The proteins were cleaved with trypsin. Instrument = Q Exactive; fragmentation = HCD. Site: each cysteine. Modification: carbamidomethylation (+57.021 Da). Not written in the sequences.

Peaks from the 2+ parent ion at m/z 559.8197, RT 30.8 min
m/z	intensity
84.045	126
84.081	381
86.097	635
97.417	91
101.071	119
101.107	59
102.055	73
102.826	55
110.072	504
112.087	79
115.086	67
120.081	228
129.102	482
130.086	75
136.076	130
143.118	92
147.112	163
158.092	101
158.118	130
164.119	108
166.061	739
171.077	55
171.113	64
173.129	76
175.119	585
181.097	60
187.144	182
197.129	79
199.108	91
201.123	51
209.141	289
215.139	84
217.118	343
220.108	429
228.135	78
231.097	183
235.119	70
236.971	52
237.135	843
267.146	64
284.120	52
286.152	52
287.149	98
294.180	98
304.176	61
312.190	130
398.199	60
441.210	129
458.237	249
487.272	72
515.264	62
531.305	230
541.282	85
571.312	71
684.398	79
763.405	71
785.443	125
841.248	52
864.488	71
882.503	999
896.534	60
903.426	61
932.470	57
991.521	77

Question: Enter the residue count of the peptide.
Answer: The peptide has 10 residues.

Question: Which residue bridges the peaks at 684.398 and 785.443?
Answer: A residue mass of 101.048, that of threonine (T), matches the observed gap of 101.045.

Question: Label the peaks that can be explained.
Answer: y1 +R 175.119, y4 +PAD 458.237, y5 +I 571.312, y6 +L 684.398, y7 +T 785.443, y8 +P 882.503, b2 +VH 237.135, y1-NH3 158.092, y4-NH3 441.210, y8-H2O 864.488, a2 209.141, PT-CO internal 171.113, PT-H2O internal 181.097, TL-CO internal 187.144, TL-H2O internal 197.129, PT internal 199.108, TL internal 215.139, HP internal 235.119, PTL-H2O internal 294.180, PTL internal 312.190, imm(L/I) 86.097, imm(H) 110.072, imm(R-NH3) 112.087

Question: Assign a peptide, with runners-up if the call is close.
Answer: {"VHPTLIPADR": "high"}

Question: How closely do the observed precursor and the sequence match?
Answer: +0.4 ppm, based on a calculated m/z of 559.8195.